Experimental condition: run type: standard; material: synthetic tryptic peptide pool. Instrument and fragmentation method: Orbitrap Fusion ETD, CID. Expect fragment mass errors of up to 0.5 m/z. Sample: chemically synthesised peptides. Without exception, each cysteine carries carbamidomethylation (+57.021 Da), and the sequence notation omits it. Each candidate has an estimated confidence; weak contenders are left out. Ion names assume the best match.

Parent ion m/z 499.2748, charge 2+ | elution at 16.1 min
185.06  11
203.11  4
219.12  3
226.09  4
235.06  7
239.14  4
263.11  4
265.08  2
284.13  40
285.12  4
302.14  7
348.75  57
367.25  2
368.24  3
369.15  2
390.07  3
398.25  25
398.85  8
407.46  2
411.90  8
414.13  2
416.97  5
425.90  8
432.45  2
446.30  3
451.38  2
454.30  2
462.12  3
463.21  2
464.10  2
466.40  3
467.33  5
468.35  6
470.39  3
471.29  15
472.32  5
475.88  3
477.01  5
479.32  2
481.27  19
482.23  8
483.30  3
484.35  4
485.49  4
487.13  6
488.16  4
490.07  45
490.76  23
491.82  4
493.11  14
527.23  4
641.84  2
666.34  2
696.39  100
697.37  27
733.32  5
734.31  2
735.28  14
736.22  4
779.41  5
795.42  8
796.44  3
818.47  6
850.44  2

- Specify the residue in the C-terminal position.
  The residue is arginine (R).

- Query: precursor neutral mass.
  It comes to 996.535 Da, via (m/z − 1.00728) × 2.

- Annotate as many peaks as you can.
  y6 at 696.39, y6++ at 348.75, precursor-H2O++ at 490.07, b3-H2O at 284.13, y6 isotope at 697.37, y7++ at 398.25, y4 at 471.29, b7-NH3 at 735.28, b2-H2O at 185.06, y7 at 795.42, b3 at 302.14, y4 isotope at 472.32, b5 at 527.23, b7-NH3 isotope at 736.22, b2 at 203.11, y7 isotope at 796.44

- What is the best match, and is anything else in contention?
  TTVPQPQAR [very strong]

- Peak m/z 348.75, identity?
  m/z 348.75 is identified as y6++, representing the last 6 residues (PQPQAR), charge 2+.

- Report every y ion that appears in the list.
  y4, y6 and y7.

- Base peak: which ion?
  The identity of the m/z 696.39 peak is y6: the last 6 residues (PQPQAR), charge 1+.